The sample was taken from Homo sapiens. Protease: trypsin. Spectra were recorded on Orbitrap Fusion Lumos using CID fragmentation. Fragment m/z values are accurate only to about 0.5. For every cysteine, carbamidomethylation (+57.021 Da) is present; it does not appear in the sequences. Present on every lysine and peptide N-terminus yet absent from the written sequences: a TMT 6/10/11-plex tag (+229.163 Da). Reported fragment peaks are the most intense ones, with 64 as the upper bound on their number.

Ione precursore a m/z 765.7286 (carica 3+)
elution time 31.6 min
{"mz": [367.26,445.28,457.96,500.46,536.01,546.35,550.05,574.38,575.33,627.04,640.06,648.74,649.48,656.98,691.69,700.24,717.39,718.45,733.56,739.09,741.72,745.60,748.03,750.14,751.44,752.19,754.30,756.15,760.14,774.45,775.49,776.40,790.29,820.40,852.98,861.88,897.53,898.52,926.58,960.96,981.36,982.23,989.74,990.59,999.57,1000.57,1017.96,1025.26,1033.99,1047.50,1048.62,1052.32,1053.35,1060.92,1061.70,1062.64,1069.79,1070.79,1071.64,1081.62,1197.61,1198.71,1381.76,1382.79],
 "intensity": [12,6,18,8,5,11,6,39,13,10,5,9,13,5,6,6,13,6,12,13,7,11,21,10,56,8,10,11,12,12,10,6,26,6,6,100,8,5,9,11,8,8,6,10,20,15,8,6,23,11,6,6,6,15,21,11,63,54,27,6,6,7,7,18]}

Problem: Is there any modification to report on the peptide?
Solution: No, there is none to report.

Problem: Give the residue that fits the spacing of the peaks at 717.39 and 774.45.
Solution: The gap comes to 57.06. The residue that fits is glycine (G), residue mass 57.02.

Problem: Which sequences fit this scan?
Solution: SQEPSRPSPTPQGPPFGGSR
Match confidence: very strong, 99%

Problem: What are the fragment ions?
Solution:
445.28 b(2)
457.96 b(6)(2+)
500.46 y(10)(2+)
546.35 a(3)
550.05 b(8)(2+)
574.38 b(3)
575.33 b(3)+i
640.06 b(10)-H2O(2+)
648.74 b(10)(2+)
691.69 y(14)(2+)
717.39 y(7)
718.45 y(7)+i
760.14 parent-H2O(3+)
774.45 y(8)
790.29 b(13)(2+)
861.88 y(17)(2+)
897.53 b(6)-NH3
898.52 b(6)-NH3+i
960.96 b(16)(2+)
999.57 y(10)
1000.57 y(10)+i
1017.96 b(18)(2+)
1052.32 b(19)-H2O(2+)
1060.92 b(19)(2+)
1081.62 b(8)-NH3
1197.61 y(12)
1381.76 y(14)

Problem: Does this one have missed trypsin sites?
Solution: None present.

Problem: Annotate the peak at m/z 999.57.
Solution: m/z: 999.57 | Ion: y(10) | Description: the last 10 residues (PQGPPFGGSR), charge 1+

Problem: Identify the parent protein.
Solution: Nck-associated protein 5-like (NCKAP5L, Q9HCH0), residues 1273 to 1292.

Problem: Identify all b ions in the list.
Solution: b2, b3, b6, b8, b10, b13, b16, b18 and b19.